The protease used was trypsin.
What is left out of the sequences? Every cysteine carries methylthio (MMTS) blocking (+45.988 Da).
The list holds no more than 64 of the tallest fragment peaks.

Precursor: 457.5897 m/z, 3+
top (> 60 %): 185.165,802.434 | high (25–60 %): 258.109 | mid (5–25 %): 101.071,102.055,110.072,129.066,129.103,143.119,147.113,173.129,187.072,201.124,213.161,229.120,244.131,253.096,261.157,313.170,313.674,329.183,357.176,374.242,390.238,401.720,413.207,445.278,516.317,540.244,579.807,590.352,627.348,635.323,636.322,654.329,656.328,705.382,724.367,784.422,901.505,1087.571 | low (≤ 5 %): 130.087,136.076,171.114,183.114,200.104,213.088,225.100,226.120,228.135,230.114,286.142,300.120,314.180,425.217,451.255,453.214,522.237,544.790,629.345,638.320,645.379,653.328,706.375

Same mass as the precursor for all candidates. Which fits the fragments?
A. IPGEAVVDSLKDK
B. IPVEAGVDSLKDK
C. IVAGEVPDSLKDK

Answer: C (IVAGEVPDSLKDK).

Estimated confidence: confident, 99%
Fragment ions: 802.434 is y7, 185.165 is a2, 258.109 is internal AGE, 213.161 is b2, 401.720 is y7++, 129.103 is y1-H2O, 129.066 is internal AG, 101.071 is internal AG-CO, 590.352 is y5, 357.176 is internal VAGE, 187.072 is internal GE, 901.505 is y8, 147.113 is y1, 705.382 is y6, 102.055 is imm(E), 656.328 is internal PDSLKD, 244.131 is y2-H2O, 143.119 is internal VA-CO, 579.807 is y11++, 390.238 is y3, 1087.571 is y10, 784.422 is y7-H2O, 229.120 is internal EV, 413.207 is internal PDSL, 228.135 is internal VAG, 286.142 is internal GEV, 171.114 is internal VA, 300.120 is internal PDS, 451.255 is y8++, 130.087 is y1-NH3, 213.088 is internal PD, 629.345 is y12++
Likely also present: SLDHSIAQAAINK, 3+, precursor 456.58. Ions: 201.124 is b2, 261.157 is y2, 374.242 is y3, 445.278 is y4, 453.214 is b4, 516.317 is y5, 540.244 is b5, 653.328 is b6, 724.367 is b7